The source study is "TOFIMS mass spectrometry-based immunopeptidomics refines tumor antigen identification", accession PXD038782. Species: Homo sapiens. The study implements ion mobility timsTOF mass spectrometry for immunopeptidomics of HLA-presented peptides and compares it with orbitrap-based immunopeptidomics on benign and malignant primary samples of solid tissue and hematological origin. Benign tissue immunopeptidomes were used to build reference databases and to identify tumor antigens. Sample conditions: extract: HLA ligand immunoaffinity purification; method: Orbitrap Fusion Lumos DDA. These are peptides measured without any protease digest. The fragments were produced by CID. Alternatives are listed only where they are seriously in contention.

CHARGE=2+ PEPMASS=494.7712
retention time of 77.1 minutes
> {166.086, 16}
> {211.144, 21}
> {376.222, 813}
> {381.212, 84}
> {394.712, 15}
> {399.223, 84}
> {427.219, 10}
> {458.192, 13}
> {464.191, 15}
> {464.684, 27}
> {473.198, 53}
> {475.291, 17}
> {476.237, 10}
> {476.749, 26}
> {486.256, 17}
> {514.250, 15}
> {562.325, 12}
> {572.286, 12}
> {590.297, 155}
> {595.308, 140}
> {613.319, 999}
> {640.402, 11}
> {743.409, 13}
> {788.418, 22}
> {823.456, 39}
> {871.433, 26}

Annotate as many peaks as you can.
y1	166.086
int. LP	211.144
y3	376.222
a4	399.223
b4	427.219
y4	475.291
precursor-NH3^2+	486.256
b5	514.250
y5	562.325
b6-H2O	595.308
b6	613.319
y7	788.418
b8	823.456

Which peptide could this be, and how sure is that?
SLPESVPLF (prob. 0.99)

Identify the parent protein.
C-myc promoter-binding protein (DENND4A, Q7Z401), residues 225 to 233.

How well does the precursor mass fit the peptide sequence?
Computed m/z 494.7711, giving +0.2 ppm error.

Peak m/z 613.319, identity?
The peak at m/z 613.319 comes from b6, that is, the first 6 residues (SLPESV), charge 1+.